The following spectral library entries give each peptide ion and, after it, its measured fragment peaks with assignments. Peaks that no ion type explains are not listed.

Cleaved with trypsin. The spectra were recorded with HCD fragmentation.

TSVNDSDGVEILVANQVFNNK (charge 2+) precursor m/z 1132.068
<pre>
(171.076 | 92) (b2-H2O)
(187.108 | 76) (int(SV))
(189.088 | 153) (b2)
(214.119 | 126) (int(VN))
(230.077 | 116) (int(ND))
(243.109 | 107) (int(NQ))
(261.156 | 168) (y2)
(270.145 | 244) (b3-H2O)
(329.145 | 156) (int(VND))
(358.172 | 79) (y3-NH3)
(375.199 | 264) (y3)
(402.199 | 93) (b4)
(413.213 | 107) (int(VANQ))
(432.139 | 113) (int(NDSD))
(499.211 | 96) (b5-H2O)
(517.228 | 203) (b5)
(522.271 | 592) (y4)
(587.237 | 120) (b6-NH3)
(621.337 | 297) (y5)
(701.274 | 97) (b7-H2O)
(719.291 | 179) (b7)
(758.305 | 130) (b8-H2O)
(846.409 | 91) (y7-NH3)
(857.361 | 113) (b9-H2O)
(863.440 | 376) (y7)
(875.384 | 96) (b9)
(917.451 | 109) (y8-NH3)
(934.477 | 1000) (y8)
(1004.412 | 124) (b10)
(1033.543 | 597) (y9)
(1099.482 | 93) (b11-H2O)
(1146.631 | 788) (y10)
(1259.714 | 414) (y11)
(1388.755 | 583) (y12)
(1544.837 | 178) (y14)
(1659.889 | 108) (y15)
(1746.891 | 186) (y16)
</pre>
Reliability: firm

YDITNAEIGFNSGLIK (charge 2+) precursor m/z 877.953
<pre>
(251.106 | 196) (a2)
(260.197 | 206) (y2)
(279.099 | 439) (b2)
(835.475 | 1000) (y8)
(948.553 | 543) (y9)
(1077.589 | 319) (y10)
(1148.643 | 310) (y11)
(1262.675 | 309) (y12)
(1363.713 | 374) (y13)
</pre>
Reliability: firm

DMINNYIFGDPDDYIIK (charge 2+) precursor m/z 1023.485
<pre>
(200.140 | 85) (int(IN-CO))
(219.080 | 415) (a2)
(228.135 | 168) (int(IN))
(229.093 | 334) (int(NN))
(247.075 | 471) (b2)
(260.198 | 119) (y2)
(277.155 | 110) (int(YI))
(278.115 | 224) (int(NY))
(328.116 | 122) (int(DPD))
(360.159 | 136) (b3)
(392.155 | 346) (int(NNY))
(491.178 | 180) (int(PDDY))
(505.239 | 130) (int(INNY))
(536.348 | 244) (y4)
(571.220 | 173) (b5-NH3)
(588.252 | 83) (b5)
(651.373 | 148) (y5)
(717.348 | 91) (int(PDDYII))
(734.282 | 231) (b6-NH3)
(751.302 | 373) (b6)
(863.453 | 1000) (y7)
(978.471 | 128) (y8)
(1035.497 | 459) (y9)
(1165.556 | 143) (y10-NH3)
(1182.572 | 853) (y10)
(1278.633 | 167) (y11-NH3)
(1295.643 | 452) (y11)
(1458.699 | 91) (y12)
</pre>
Reliability: firm